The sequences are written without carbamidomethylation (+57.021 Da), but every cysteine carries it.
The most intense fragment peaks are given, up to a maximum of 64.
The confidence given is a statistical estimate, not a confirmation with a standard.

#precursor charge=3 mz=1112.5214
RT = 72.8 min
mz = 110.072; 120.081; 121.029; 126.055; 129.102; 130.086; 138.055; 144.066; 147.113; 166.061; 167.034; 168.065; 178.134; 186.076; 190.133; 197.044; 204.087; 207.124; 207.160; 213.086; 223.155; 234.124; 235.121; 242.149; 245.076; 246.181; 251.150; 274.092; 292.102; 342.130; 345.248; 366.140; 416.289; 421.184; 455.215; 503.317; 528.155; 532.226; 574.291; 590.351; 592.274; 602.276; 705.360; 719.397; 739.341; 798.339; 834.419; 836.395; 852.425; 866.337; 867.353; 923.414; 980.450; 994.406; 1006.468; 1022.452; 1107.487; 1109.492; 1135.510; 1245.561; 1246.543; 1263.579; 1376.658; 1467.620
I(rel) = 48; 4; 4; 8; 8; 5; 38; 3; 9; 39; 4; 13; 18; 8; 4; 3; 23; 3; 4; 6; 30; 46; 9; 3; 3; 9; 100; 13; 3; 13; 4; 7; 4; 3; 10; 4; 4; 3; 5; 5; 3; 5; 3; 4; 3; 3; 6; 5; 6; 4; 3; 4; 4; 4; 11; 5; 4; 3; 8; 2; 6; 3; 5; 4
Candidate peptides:
1. LHPDELFPHGESWGDQLLQEGDDESSAVVK selected as M+1 | 0.90
Modified residues: none
Molecular formula: C146H216N38O52
Bond coverage: 17 of 29
Source protein: Nidogen-2 (NID2, Q14112)
Observed mass: 3334.542 Da (M+1 peak)
Order taken from the database: L1-H2, P3-E5, P8-Q16, G21-D22
Identified fragments: y1 at 147.113, y2 at 246.181, y3 at 345.248, y4 at 416.289, y5 at 503.317, y6 at 590.351, y7 at 719.397, y8 at 834.419, y10 at 1006.468, y11 at 1135.510, y12 at 1263.579, y13 at 1376.658, b2 at 251.150, b5 at 592.274, b6 at 705.360, b7 at 852.425, b16++ at 923.414, y1-H2O at 129.102, y1-NH3 at 130.086, y12-H2O at 1245.561, y12-NH3 at 1246.543, a2 at 223.155, int(HP-CO) at 207.124, int(PD) at 213.086, int(HP) at 235.121, int(QL) at 242.149, int(DE) at 245.076, int(PDE) at 342.130, int(PHGE) at 421.184, int(PDEL) at 455.215, H immonium at 110.072, F immonium at 120.081

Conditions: The sample was obtained from Homo sapiens. Cell supernatant (secreted proteins) digested for bottom-up label-free proteomics; data-dependent LC-MS/MS on a Q Exactive Orbitrap; MaxQuant identification and label-free quantification. The sample: strain: normal human dermal fibroblasts (primary); material: cell culture supernatant (secreted proteins); treatment: untreated control; method: label-free DDA, Q Exactive. Fragmentation = HCD.